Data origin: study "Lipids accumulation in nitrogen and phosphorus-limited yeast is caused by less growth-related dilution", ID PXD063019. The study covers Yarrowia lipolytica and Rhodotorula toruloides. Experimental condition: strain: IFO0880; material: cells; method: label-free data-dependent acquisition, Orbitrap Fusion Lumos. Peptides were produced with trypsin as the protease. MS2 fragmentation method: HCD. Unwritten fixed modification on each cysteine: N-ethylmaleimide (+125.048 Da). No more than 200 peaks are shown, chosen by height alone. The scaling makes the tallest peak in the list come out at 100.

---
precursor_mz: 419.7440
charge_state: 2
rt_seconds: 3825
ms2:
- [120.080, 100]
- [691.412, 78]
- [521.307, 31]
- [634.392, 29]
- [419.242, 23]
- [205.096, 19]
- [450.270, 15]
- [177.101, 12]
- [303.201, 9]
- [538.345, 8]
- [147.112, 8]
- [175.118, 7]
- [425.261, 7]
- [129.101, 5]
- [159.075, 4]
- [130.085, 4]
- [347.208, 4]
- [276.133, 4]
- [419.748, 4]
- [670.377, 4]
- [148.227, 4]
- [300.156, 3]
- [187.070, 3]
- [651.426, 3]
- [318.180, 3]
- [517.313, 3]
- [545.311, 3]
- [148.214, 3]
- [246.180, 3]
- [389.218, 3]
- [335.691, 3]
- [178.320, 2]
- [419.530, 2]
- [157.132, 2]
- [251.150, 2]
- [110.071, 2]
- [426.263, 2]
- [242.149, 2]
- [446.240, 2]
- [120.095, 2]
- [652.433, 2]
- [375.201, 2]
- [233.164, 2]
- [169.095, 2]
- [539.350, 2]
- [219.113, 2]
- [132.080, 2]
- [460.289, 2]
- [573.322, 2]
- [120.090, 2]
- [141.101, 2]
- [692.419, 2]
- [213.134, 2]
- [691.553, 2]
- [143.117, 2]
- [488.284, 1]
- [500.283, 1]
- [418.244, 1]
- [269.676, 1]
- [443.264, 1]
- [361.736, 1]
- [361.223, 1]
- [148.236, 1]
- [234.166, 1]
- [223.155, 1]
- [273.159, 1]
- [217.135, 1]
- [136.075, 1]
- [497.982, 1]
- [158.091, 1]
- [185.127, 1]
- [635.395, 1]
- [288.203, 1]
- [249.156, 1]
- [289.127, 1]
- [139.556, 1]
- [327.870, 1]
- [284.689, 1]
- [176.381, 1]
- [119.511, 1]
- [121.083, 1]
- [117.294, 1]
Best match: FGLAFGVK
Estimated probability: 0.99
Runners-up: n/a
Calculated mass: 837.4749 Da
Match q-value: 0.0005
Explained peaks:
imm. F 120.080
imm. F M+1 121.083
y1-H2O 129.101
y1-NH3 130.085
y1 147.112
int LA-CO 157.132
a2 177.101
int LA 185.127
b2 205.096
int AF 219.113
int GLA 242.149
y2 246.180
int AFG 276.133
y3 303.201
b3 318.180
a4 361.223
int AFGV 375.201
b4 389.218
y4 450.270
y5 521.307
y6 634.392
y6 M+1 635.395
y7 691.412
y7 M+1 692.419